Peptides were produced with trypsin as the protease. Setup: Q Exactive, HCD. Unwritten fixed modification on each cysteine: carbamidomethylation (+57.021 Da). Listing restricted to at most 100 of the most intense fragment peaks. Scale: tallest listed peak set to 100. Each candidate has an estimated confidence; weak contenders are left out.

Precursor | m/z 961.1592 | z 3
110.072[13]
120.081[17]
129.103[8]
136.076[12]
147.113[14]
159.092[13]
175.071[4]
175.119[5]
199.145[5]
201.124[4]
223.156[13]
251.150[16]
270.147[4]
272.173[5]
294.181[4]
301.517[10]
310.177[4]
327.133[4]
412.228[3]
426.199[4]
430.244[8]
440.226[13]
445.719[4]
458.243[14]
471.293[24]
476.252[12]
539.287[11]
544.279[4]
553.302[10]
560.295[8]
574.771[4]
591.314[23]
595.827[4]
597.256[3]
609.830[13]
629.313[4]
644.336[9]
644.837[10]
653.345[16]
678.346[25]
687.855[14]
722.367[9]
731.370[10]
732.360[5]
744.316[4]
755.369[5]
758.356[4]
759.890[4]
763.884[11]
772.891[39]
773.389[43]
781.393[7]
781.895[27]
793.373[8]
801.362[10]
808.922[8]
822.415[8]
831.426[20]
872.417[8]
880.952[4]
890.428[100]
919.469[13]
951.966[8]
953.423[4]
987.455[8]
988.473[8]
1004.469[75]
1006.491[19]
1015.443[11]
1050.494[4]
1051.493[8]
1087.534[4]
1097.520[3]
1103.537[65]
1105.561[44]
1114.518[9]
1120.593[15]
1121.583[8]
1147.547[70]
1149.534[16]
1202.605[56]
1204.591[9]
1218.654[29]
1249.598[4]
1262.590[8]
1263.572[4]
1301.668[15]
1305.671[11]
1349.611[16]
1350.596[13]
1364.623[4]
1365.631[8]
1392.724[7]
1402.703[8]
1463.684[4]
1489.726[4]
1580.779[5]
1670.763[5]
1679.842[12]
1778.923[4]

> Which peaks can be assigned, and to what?
890.428 y8
1004.469 y9
1103.537 y10
1202.605 y11
1105.561 b11
1218.654 b12
781.895 b16-H2O++
678.346 y6
591.314 y5
831.426 b17-H2O++
1006.491 b10
120.081 F immonium
653.345 b13++
1301.668 y12
687.855 b14-H2O++
147.113 y1
919.469 b9
609.830 b12++
476.252 y4-H2O
1679.842 b17
1305.671 b13
731.370 b15-H2O++
644.837 b13-NH3++
644.336 b13-H2O++
793.373 y7
988.473 b10-H2O
987.455 y9-NH3
1402.703 y13
129.103 y1-H2O
872.417 y8-H2O
1392.724 b14
1580.779 b16
199.145 int VV
445.719 y8++
327.133 int NPD
294.181 y2
1778.923 b18
426.199 int VNPD
175.071 int SS
880.952 b18-H2O++
201.124 int SL
1087.534 b11-H2O
544.279 b11-H2O++
1489.726 y14
597.256 int PDSPEA

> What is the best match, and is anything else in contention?
VSDFGGRSLSVLSSSTVVVNPDSPEAFK
Confidence: high

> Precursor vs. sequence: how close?
We calculate m/z 961.1574, so the error is +1.8 ppm.